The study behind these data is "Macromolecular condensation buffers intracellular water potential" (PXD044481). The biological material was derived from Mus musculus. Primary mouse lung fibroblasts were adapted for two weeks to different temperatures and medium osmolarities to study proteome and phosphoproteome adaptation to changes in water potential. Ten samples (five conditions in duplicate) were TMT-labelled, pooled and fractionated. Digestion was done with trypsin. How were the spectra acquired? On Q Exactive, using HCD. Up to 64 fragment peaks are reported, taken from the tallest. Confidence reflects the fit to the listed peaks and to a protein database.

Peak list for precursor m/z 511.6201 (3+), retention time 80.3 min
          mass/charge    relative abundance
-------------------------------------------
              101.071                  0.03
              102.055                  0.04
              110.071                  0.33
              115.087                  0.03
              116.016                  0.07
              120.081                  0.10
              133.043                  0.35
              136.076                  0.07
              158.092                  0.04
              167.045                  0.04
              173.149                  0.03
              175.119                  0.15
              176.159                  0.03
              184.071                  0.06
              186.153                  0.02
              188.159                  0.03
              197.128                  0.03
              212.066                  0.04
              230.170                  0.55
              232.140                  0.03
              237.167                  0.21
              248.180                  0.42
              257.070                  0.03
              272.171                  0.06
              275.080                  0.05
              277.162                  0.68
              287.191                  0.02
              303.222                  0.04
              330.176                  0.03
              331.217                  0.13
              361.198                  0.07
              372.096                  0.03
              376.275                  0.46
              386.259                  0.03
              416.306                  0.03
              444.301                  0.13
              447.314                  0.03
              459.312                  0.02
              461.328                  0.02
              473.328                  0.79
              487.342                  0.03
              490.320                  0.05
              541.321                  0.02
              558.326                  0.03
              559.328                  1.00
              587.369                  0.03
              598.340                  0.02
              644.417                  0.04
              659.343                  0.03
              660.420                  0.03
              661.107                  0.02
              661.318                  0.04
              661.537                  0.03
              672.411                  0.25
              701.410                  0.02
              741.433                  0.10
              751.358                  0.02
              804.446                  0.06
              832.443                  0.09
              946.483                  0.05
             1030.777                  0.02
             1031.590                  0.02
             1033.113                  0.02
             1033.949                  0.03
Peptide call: [TMT6plex]-TIDLC[Carbamidomethyl]NNPK[TMT6plex]
Probability: 99%
Error: -3.2 ppm; Explained intensity: 58%; Bonds covered: 8 of 8; Protein: UDP-glucose:glycoprotein glucosyltransferase 1 (Uggt2, E9Q4X2); Position in protein: 1452-1460; Species: Mus musculus; Order not shown by the fragments: none
Fragment assignments: 376.275 y1+ | 473.328 y2+ | 237.167 y2++ | 587.369 y3+ | 701.410 y4+ | 331.217 b1+ | 444.301 b2+ | 559.328 b3+ | 672.411 b4+ | 832.443 b5+ | 946.483 b6+ | 541.321 b3-H2O+ | 303.222 a1+ | 416.306 a2+ | 644.417 a4+ | 804.446 a5+ | 275.080 int. C[Carbamidomethyl]N | 133.043 imm(C(cam)) | 230.170 whole tag